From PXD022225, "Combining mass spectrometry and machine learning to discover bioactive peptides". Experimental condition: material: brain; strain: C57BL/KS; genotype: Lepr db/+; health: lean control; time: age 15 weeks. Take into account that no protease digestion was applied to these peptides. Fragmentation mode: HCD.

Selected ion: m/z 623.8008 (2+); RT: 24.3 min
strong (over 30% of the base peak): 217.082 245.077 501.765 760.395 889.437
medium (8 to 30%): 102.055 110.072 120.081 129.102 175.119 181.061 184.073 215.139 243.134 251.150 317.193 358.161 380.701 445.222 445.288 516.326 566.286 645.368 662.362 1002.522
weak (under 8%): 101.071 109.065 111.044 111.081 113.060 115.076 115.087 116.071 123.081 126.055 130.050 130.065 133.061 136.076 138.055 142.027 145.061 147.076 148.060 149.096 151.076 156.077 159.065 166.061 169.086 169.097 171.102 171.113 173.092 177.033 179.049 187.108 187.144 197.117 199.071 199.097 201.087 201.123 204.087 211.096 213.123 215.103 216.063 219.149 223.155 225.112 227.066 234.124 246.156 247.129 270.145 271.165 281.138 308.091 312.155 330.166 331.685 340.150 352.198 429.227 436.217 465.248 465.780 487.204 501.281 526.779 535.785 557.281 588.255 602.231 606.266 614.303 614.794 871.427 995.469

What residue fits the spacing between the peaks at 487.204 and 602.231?
Gap 115.027: aspartate (D), residue mass 115.027.

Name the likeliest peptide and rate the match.
DELEDEAKAAR [almost certain]

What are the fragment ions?
102.055	immonium E
173.092	internal EA-CO
175.119	y1
201.087	internal EA
215.139	internal EL-CO
217.082	a2
227.066	b2-H2O
243.134	internal EL
245.077	b2
246.156	y2
317.193	y3
330.166	a3
340.150	b3-H2O
358.161	b3
380.701	y7^2+
436.217	y8-H2O^2+
445.222	y8^2+
445.288	y4
487.204	b4
501.765	y9^2+
516.326	y5
557.281	y10-H2O^2+
566.286	y10^2+
602.231	b5
614.794	parent-H2O^2+
645.368	y6
760.395	y7
871.427	y8-H2O
889.437	y8
1002.522	y9

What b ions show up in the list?
b2, b3, b4 and b5.

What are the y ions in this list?
y1, y2, y3, y4, y5, y6, y7, y8, y9 and y10.